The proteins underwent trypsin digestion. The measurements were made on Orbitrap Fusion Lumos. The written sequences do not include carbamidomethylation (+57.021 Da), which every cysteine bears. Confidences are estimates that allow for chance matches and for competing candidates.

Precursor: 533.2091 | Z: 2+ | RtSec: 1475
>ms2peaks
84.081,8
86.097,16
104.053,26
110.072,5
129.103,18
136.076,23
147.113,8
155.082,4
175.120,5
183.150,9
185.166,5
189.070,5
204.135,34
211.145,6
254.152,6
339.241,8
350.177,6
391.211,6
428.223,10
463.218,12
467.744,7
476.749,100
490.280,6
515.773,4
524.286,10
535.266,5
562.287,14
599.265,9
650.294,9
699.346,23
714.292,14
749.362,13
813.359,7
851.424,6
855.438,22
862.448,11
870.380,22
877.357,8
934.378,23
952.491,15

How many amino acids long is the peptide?
The peptide has 8 residues.

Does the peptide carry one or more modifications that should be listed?
Yes. Mods: oxidation on M6.

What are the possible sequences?
#1 MGYDNM[Oxidation]YR | near certain

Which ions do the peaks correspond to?
104.05: M immonium, 136.08: Y immonium, 175.12: y1, 189.07: b2, 535.27: y4-64, 599.27: y4, 650.29: y5-64, 714.29: y5, 813.36: y6-64, 870.38: y7-64, 877.36: y6, 934.38: y7
Probable second peptide in the scan: LPGVHVGSDGK, charge 2, m/z 533.29; its peaks: 147.11: y1, 204.14: y2, 211.15: b2, 463.22: y5, 562.29: y6, 699.35: y7, 855.44: y9, 862.45: b9, 952.49: y10